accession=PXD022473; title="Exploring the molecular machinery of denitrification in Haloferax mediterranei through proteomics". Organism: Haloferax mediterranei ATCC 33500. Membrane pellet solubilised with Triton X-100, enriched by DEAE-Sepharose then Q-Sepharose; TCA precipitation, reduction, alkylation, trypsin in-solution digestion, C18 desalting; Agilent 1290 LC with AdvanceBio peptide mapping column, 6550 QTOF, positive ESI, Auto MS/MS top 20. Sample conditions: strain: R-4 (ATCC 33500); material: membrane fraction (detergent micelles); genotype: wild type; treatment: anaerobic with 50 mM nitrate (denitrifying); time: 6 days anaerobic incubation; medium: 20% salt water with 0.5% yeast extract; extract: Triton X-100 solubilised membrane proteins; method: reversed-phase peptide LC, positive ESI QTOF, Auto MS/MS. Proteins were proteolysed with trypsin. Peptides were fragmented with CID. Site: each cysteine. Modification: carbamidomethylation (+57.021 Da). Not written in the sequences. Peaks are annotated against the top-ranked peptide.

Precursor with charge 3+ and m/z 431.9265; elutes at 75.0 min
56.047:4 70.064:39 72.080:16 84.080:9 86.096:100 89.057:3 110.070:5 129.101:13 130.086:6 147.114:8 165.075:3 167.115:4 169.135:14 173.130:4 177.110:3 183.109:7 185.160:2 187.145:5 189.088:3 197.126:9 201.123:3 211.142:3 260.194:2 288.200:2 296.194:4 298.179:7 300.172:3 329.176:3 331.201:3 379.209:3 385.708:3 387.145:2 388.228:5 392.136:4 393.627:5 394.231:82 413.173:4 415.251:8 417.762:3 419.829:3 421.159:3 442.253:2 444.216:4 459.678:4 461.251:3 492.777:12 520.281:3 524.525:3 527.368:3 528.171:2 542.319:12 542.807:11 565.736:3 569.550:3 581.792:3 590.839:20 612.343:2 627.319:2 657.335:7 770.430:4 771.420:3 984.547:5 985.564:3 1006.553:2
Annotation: 70.06 = imm(P); 72.08 = imm(V); 84.08 = imm(K-NH3); 86.10 = imm(L/I); 110.07 = imm(H); 129.10 = y1-H2O; 130.09 = y1-NH3; 147.11 = y1; 197.13 = internal-PV; 201.12 = internal-VT; 211.14 = b2; 260.19 = y2; 329.18 = y5++; 385.71 = y6++; 394.23 = y10+++; 442.25 = y7++; 492.78 = y8++; 520.28 = y4; 542.32 = y9++; 590.84 = y10++; 657.34 = y5; 770.43 = y6; 984.55 = y8
Proposed sequence: LPVTLIHEMIK
ID confidence: secure, 99%
PTMs: none | Formula: C60H104N14O15S | Error: +3.9 ppm | Share of listed intensity explained: 69% | Bonds covered: 9 of 10 | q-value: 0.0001 | Source protein: acetyl-CoA C-acyltransferase (paaJ, I3R638) | Species: Haloferax mediterranei | Observed mass: 1292.758 Da